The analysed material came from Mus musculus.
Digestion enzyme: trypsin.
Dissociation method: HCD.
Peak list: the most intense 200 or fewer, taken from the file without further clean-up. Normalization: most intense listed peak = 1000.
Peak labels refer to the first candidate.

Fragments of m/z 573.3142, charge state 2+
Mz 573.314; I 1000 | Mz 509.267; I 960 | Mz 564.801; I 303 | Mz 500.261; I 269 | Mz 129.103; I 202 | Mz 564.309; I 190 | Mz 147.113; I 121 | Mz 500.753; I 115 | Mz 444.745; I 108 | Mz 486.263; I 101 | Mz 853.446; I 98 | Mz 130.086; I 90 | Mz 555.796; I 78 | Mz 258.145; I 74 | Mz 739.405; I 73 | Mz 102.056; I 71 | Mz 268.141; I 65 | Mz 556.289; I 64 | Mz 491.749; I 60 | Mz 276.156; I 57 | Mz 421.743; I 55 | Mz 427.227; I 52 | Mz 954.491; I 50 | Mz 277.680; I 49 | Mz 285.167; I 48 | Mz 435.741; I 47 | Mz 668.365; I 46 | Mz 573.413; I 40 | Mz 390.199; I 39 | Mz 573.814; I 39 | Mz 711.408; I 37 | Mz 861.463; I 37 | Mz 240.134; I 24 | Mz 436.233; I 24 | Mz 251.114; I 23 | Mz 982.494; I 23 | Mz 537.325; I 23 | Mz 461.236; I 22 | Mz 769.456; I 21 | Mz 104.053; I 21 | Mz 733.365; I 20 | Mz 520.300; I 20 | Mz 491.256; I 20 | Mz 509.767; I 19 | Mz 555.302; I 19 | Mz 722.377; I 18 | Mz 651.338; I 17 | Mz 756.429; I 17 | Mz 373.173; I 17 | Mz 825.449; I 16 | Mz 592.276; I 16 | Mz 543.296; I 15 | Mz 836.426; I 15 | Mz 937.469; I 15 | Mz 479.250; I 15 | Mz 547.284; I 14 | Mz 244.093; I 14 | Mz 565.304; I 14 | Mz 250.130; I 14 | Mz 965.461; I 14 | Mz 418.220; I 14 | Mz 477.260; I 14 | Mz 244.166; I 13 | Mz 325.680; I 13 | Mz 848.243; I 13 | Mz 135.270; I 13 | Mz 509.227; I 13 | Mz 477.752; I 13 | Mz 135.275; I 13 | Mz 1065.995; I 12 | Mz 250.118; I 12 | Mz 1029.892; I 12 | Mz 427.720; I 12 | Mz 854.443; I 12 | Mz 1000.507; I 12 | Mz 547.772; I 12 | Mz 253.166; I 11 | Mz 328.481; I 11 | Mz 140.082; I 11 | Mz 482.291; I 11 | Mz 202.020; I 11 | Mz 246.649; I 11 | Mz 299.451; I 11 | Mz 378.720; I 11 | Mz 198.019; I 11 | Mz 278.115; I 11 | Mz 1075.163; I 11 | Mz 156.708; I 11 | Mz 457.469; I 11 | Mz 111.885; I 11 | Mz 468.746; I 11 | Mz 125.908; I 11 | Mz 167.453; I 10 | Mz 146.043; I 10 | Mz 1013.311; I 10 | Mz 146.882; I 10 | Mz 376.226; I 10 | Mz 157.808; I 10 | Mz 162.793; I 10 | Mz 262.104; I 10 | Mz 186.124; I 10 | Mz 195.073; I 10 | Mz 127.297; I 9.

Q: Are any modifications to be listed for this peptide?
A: No, none to report.

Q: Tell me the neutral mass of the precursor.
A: 1144.614 Da, which is the difference m/z − 1.00728 multiplied by 2.

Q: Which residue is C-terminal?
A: Residue: lysine (K).

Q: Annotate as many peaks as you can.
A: 102.056 immonium E | 104.053 immonium M | 129.103 y1-H2O | 130.086 y1-NH3 | 147.113 y1 | 244.093 internal NE | 258.145 y2-H2O | 268.141 b2-NH3 | 276.156 y2 | 277.680 b4 2+ | 285.167 b2 | 373.173 y3-NH3 | 378.720 b6 2+ | 390.199 y3 | 427.227 b7-NH3 2+ | 435.741 b7 2+ | 461.236 y4 | 491.256 b8-H2O 2+ | 491.749 b8-NH3 2+ | 500.261 b8 2+ | 537.325 b4-NH3 | 564.309 prec-H2O 2+ | 564.801 prec-NH3 2+ | 565.304 prec-NH3 2+ isotope | 573.314 prec 2+ | 573.814 prec 2+ isotope | 592.276 y5 | 668.365 b5-NH3 | 739.405 b6-NH3 | 756.429 b6 | 853.446 b7-NH3 | 854.443 b7-NH3 isotope | 861.463 y7 | 982.494 b8-NH3

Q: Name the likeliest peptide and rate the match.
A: QRIRMANEK
Certainty: very high

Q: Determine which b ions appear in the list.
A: b2, b4, b6, b7 and b8.